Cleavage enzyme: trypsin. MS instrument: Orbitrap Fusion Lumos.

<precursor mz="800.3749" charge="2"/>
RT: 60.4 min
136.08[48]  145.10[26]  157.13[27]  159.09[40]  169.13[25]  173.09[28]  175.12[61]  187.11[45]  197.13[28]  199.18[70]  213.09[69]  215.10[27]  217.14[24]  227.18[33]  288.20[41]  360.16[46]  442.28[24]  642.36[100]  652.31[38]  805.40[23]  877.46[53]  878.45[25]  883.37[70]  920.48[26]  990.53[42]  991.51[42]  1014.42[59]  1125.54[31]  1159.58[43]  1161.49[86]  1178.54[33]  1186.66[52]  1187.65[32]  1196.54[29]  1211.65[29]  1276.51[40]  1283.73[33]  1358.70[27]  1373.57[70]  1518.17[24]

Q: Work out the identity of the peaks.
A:
  175.12 y1
  199.18 a2
  227.18 b2
  360.16 internal PDF
  652.31 y6
  883.37 y8
  1014.42 y9
  1161.49 y10
  1276.51 y11
  1373.57 y12

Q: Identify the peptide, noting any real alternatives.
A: IIPDFMCQGGDFTR
Probability: 99%